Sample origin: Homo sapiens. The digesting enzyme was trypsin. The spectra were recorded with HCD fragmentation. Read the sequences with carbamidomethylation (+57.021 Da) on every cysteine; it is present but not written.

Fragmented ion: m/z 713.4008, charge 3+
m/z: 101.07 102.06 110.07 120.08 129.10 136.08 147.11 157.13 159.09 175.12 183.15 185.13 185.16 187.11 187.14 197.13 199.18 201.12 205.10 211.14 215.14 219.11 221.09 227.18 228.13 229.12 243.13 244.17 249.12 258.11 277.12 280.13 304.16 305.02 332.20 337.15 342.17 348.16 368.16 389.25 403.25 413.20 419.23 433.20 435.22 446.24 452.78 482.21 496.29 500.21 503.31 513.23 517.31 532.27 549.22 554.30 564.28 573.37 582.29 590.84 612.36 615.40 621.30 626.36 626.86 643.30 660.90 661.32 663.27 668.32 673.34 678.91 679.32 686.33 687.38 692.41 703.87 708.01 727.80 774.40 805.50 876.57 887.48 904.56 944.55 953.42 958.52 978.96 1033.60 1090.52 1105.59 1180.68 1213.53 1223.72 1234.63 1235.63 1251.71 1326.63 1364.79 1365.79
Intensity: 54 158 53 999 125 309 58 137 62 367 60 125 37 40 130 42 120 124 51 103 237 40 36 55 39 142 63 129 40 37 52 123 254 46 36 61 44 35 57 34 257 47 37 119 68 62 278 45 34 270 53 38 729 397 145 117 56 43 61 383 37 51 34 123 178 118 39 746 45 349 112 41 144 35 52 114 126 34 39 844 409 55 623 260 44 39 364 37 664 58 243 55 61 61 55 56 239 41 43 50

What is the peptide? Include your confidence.
1. PLERPVLVEFALLEVEER [near certain, 99%]

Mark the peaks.
102.06 imm E, 120.08 imm F, 157.13 int AL-CO, 175.12 y1, 183.15 a2, 185.13 int AL, 197.13 int PV, 199.18 int LL-CO, 201.12 int VE-CO, 211.14 b2, 215.14 int LE-CO, 219.11 int FA, 227.18 int LL, 229.12 int VE, 243.13 int LE, 249.12 int EF-CO, 277.12 int EF, 304.16 y2, 332.20 int FAL, 348.16 int EFA, 403.25 b7²⁺, 433.20 y3, 452.78 b8²⁺, 496.29 b4, 517.31 b9²⁺, 532.27 y4, 590.84 b10²⁺, 626.36 b11²⁺, 626.86 b11²⁺+i, 643.30 y5-H2O, 661.32 y5, 692.41 b6, 774.40 y6, 805.50 b7, 876.57 a8, 887.48 y7, 904.56 b8, 958.52 y8, 1033.60 b9, 1105.59 y9, 1180.68 b10, 1223.72 a11, 1234.63 y10, 1235.63 y10+i, 1251.71 b11, 1364.79 b12, 1365.79 b12+i

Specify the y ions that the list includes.
y1, y2, y3, y4, y5, y6, y7, y8, y9 and y10.

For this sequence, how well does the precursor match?
The error is +1.1 ppm, given a calculated m/z of 713.4000.